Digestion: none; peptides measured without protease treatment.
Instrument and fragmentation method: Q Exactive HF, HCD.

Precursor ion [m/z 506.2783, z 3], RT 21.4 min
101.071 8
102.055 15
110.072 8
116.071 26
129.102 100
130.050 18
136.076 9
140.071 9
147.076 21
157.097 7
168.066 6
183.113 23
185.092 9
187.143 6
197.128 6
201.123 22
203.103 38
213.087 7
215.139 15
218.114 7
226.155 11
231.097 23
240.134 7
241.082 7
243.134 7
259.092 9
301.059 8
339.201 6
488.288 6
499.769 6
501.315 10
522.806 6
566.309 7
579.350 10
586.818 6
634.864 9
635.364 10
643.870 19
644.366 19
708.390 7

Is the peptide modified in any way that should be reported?
No reportable modification.

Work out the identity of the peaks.
immonium Q: 101.07
immonium E: 102.06
y1-NH3: 130.05
y1: 147.08
a2: 203.10
b2-H2O: 213.09
y2: 218.11
b2: 231.10
y9++: 522.81
y10++: 579.35
y11-H2O++: 634.86
y11-H2O++ 13C: 635.36
y11++: 643.87
y11++ 13C: 644.37
y12++: 708.39

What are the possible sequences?
TEELEEAKKKLAQ
Reliability: confident, 99%
Other contenders: n/a

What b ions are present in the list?
b2.

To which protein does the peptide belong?
Slow skeletal muscle myosin heavy chain isoform 1 (V5RFJ8), residues 1387 to 1399 (other genes whose proteins hold it: 6).